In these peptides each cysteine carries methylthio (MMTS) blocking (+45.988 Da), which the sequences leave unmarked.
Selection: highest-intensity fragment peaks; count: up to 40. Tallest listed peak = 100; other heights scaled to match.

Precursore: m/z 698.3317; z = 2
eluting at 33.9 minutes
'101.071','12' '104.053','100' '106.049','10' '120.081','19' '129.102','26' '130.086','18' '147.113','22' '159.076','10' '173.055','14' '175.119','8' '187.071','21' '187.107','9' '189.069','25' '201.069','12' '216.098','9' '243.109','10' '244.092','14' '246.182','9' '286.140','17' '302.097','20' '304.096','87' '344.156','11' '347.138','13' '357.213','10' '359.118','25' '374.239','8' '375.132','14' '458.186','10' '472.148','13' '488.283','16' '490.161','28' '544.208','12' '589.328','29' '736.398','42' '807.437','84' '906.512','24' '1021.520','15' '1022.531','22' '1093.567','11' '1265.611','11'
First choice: MGDADVAFTNQVK
How sure: confident
Next best: none close
Modified residues: none
Elemental formula: C59H94N16O21S
Monoisotopic mass: 1394.6500 Da
Precursor error: -0.8 ppm
Matched intensity: 88%
Backbone bonds with an ion: 11 of 12
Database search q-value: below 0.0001
Measured neutral mass: 1394.649 Da
Residues whose order the peaks leave open: M1-G2
Fragment annotation: imm(Q) = 101.071; imm(M) = 104.053; imm(F) = 120.081; y1-18 = 129.102; y1-17 = 130.086; y1 = 147.113; DA-28 internal = 159.076; GD internal = 173.055; DA internal = 187.071; b2 = 189.069; TN internal = 216.098; NQ internal = 243.109; GDA internal = 244.092; y2 = 246.182; ADV internal = 286.140; DAD internal = 302.097; b3 = 304.096; TNQ internal = 344.156; a4 = 347.138; y3-17 = 357.213; GDAD internal = 359.118; y3 = 374.239; b4 = 375.132; b5-18 = 472.148; y4 = 488.283; b5 = 490.161; y5 = 589.328; y6 = 736.398; y7 = 807.437; y8 = 906.512; y9 = 1021.520

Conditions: The analysed material came from Diaphorina citri. Enzyme: trypsin. Measurements were performed with Q Exactive as the instrument.